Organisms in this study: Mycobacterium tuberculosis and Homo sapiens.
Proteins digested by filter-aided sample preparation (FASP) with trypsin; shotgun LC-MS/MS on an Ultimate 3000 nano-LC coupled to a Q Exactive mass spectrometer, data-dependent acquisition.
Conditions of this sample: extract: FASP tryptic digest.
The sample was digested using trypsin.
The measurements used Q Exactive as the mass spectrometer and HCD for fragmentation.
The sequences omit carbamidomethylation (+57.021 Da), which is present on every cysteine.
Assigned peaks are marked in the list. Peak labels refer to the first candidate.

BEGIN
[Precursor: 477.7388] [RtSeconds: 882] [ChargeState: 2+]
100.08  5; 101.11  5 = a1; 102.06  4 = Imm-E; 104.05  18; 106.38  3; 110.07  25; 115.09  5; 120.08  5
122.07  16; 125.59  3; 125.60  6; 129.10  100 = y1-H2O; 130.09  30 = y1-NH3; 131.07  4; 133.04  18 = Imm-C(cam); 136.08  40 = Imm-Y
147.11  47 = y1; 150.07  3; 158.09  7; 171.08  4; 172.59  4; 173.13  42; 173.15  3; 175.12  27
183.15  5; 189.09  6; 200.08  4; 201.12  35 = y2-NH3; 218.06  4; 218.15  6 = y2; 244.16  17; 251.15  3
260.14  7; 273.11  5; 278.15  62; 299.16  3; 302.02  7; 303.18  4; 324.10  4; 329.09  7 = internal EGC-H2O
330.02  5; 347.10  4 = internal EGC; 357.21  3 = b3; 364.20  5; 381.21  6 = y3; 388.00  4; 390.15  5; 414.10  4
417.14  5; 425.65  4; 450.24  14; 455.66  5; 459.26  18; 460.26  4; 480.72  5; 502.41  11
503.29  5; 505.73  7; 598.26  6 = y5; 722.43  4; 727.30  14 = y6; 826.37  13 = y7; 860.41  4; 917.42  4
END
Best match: KVEGCYAK
Match confidence: 99%
Runners-up: none in contention
Modifications: only the fixed ones
Formula: C41H67N11O13S
Share of listed intensity explained: 44%
Measured neutral mass: 953.463 Da